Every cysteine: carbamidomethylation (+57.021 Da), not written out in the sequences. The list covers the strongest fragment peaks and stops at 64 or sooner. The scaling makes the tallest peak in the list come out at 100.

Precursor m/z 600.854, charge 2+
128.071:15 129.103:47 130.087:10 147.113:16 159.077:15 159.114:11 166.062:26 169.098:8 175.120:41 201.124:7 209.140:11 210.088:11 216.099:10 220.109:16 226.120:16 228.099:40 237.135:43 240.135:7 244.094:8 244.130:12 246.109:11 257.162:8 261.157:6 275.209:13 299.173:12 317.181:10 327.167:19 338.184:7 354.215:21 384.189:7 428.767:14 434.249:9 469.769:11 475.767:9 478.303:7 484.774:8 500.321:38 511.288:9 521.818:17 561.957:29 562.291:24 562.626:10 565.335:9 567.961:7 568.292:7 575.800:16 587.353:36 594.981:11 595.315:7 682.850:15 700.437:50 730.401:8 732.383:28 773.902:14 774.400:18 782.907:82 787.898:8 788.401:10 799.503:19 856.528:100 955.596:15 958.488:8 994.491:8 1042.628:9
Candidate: ASSVGVLSPQKK
Est. probability: 99%
Mods: none
Elemental formula: C52H93N15O17
Theoretical neutral mass: 1199.6874 Da
Share of listed intensity explained: 47%
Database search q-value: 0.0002
Organism: Homo sapiens
Residues whose order the peaks leave open: P9-Q10
Ions assigned:
y1-H2O	129.103
y1-NH3	130.087
y1	147.113
b2	159.077
internal-SVG-H2O	226.120
b3-H2O	228.099
internal-SVG	244.130
b3	246.109
y2	275.209
b4-H2O	327.167
internal-PQK	354.215
b5-H2O	384.189
y8++	428.767
y9++	478.303
y4	500.321
y10++	521.818
y11++	565.335
y5	587.353
y6	700.437
y7	799.503
y8	856.528
y9	955.596
y10	1042.628

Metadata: Biological source: Homo sapiens. Experimental condition: strain: A375 melanoma cell line; material: cells; extract: streptavidin enrichment of biotinylated proteins. The digesting enzyme was trypsin. Instrument used: Q Exactive. Fragmentation used: HCD.